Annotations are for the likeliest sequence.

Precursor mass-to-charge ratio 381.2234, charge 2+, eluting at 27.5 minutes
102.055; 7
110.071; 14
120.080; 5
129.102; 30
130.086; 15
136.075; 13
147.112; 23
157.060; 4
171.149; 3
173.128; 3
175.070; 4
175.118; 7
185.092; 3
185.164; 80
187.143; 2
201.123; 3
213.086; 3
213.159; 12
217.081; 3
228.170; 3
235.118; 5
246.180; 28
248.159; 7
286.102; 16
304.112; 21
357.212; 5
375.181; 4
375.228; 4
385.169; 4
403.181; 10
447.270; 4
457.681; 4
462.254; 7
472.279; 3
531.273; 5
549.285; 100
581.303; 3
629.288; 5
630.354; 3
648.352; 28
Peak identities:
y(5): 549.285
a(2): 185.164
y(1)-18: 129.102
y(6): 648.352
y(2): 246.180
y(1): 147.112
SSE internal: 304.112
SSE-18 internal: 286.102
y(1)-17: 130.086
b(2): 213.159
VSSE internal: 403.181
y(4): 462.254
imm. E: 102.055
y(5)-18: 531.273
y(3)-18: 357.212
SS-18 internal: 157.060
SS internal: 175.070
y(2)-18: 228.170
SE internal: 217.081
Matches: {"LVSSEVK": "secure, 99%"}
Elemental formula: C33H60N8O12; Theoretical neutral mass: 760.4331 Da; Error: -1.1 ppm; Matched intensity: 80%; Protein: DNA gyrase subunit B (gyrB, Q9KVX3); Position in protein: 341-347; Species: Vibrio cholerae; Precursor neutral mass: 760.432 Da; Residues the ladder does not order: S4-E5

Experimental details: This sample is of Vibrio cholerae O1 biovar El Tor str. N16961 origin. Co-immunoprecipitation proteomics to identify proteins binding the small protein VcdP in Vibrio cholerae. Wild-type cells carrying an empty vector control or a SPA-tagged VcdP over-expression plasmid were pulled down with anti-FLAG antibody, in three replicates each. Digested with trypsin. Instrument used: Q Exactive Plus. Fragmentation used: HCD.